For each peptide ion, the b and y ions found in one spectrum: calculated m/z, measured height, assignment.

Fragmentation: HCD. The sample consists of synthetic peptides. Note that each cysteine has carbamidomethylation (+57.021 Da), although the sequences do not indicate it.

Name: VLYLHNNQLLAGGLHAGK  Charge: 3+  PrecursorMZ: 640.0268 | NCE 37
147.113 / 47 <y1>
204.134 / 101 <y2>
206.619 / 13 <y4^2>
213.160 / 531 <b2>
275.171 / 264 <y3>
291.672 / 27 <y6^2>
320.182 / 63 <y7^2>
355.701 / 68 <y8^2>
376.223 / 121 <b3>
412.230 / 542 <y4>
427.730 / 90 <b7^2>
491.759 / 143 <b8^2>
525.314 / 73 <y5>
548.301 / 36 <b9^2>
582.336 / 143 <y6>
626.366 / 105 <b5>
639.357 / 677 <y7>
640.362 / 234 <b11^2>
710.394 / 999 <y8>
715.387 / 94 <y14^2>
740.409 / 82 <b6>
771.929 / 12 <y15^2>
823.478 / 556 <y9>
853.460 / 38 <y16^2>
854.452 / 202 <b7>
910.002 / 11 <y17^2>
936.562 / 98 <y10>
982.510 / 504 <b8>
1064.621 / 16 <y11>
1095.595 / 163 <b9>
1178.664 / 31 <y12>
1208.679 / 12 <b10>
1292.707 / 50 <y13>

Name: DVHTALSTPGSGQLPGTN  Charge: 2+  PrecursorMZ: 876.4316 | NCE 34
133.061 / 99 <y1>
215.103 / 8 <b2>
234.108 / 155 <y2>
291.130 / 60 <y3>
352.162 / 125 <b3>
388.183 / 999 <y4>
453.209 / 122 <b4>
501.267 / 97 <y5>
524.246 / 229 <b5>
626.302 / 10 <b13^2>
637.330 / 268 <b6>
724.362 / 77 <b7>
825.410 / 55 <b8>
927.453 / 40 <y10>
979.484 / 11 <b10>
1066.516 / 15 <b11>
1123.538 / 14 <b12>
1251.596 / 69 <b13>
1364.680 / 57 <b14>

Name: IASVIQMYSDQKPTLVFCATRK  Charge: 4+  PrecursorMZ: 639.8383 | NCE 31
147.113 / 278 <y1>
185.128 / 999 <b2>
272.160 / 276 <b3>
303.214 / 39 <y2>
318.168 / 87 <y5^2>
371.229 / 250 <b4>
391.703 / 195 <y6^2>
404.262 / 82 <y3>
441.237 / 103 <y7^2>
475.299 / 144 <y4>
484.313 / 41 <b5>
550.959 / 50 <y14^3>
596.829 / 287 <y10^2>
605.314 / 104 <y15^3>
635.329 / 344 <y5>
648.994 / 122 <y16^3>
660.876 / 133 <y11^2>
691.680 / 199 <y17^3>
724.906 / 157 <y12^2>
729.375 / 334 <y18^3>
762.398 / 105 <y19^3>
782.398 / 556 <y6>
791.408 / 168 <y20^3>
815.087 / 61 <y21^3>
825.935 / 486 <y14^2>
881.466 / 182 <y7>
907.467 / 588 <y15^2>
972.987 / 780 <y16^2>
1037.016 / 351 <y17^2>
1093.558 / 219 <y18^2>
1192.651 / 409 <y10>

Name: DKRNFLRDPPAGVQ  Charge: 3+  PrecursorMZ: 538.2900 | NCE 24
147.076 / 888 <y1>
244.129 / 1 <b2>
246.145 / 63 <y2>
303.166 / 18 <y3>
374.203 / 2 <y4>
387.716 / 2 <b6^2>
400.230 / 2 <b3>
465.767 / 16 <b7^2>
471.256 / 4 <y5>
514.273 / 2 <b4>
523.281 / 142 <b8^2>
550.298 / 2 <y10^2>
568.309 / 32 <y6>
571.807 / 10 <b9^2>
655.852 / 85 <b11^2>
683.336 / 1 <y7>
684.363 / 452 <b12^2>
685.370 / 67 <y12^2>
733.897 / 999 <b13^2>
839.437 / 2 <y8>
930.527 / 3 <b7>
1045.554 / 30 <b8>

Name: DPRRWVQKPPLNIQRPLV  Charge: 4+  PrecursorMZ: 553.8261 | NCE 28
118.086 / 15 <y1>
231.170 / 14 <y2>
328.223 / 42 <y3>
420.259 / 23 <y7^2>
458.598 / 20 <b11^3>
484.324 / 15 <y4>
525.327 / 999 <y9^2>
612.383 / 49 <y5>
687.394 / 18 <b11^2>
699.073 / 5 <b17^3>
725.467 / 20 <y6>
744.415 / 5 <b12^2>
839.510 / 15 <y7>

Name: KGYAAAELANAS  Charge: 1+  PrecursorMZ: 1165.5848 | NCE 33
186.124 / 52 <b2>
291.130 / 32 <y3>
349.187 / 249 <b3>
362.167 / 20 <y4>
420.224 / 543 <b4>
475.251 / 25 <y5>
491.261 / 903 <b5>
562.298 / 775 <b6>
691.341 / 999 <b7>
804.425 / 666 <b8>
875.462 / 569 <b9>
989.505 / 225 <b10>
1060.542 / 199 <b11>

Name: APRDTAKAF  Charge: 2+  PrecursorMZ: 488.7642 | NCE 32
166.086 / 502 <y1>
237.123 / 278 <y2>
370.706 / 188 <b7^2>
404.719 / 83 <y7^2>
406.225 / 999 <b8^2>
541.273 / 211 <b5>
612.310 / 802 <b6>
740.405 / 562 <b7>

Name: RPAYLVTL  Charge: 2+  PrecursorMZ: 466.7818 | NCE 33
132.102 / 389 <y1>
233.150 / 836 <y2>
244.634 / 4 <b4^2>
254.161 / 15 <b2>
301.176 / 29 <b5^2>
325.198 / 38 <b3>
332.218 / 8 <y3>
350.711 / 12 <b6^2>
401.235 / 69 <b7^2>
488.262 / 339 <b4>
601.346 / 999 <b5>
700.414 / 879 <b6>
801.462 / 184 <b7>

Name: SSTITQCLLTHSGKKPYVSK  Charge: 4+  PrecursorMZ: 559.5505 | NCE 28
147.113 / 135 <y1>
175.071 / 168 <b2>
234.145 / 67 <y2>
276.119 / 43 <b3>
297.168 / 31 <y5^2>
361.216 / 52 <y6^2>
377.549 / 30 <y10^3>
389.203 / 26 <b4>
490.251 / 39 <b5>
497.290 / 32 <y9^2>
539.964 / 85 <y14^3>
565.819 / 62 <y10^2>
582.650 / 103 <y15^3>
593.329 / 63 <y5>
616.333 / 999 <y16^3>
616.343 / 999 <y11^2>
654.028 / 223 <y17^3>
672.885 / 221 <y12^2>
687.710 / 436 <y18^3>
716.721 / 43 <y19^3>
729.427 / 167 <y13^2>
809.443 / 262 <y14^2>
873.472 / 50 <y15^2>
923.996 / 209 <y16^2>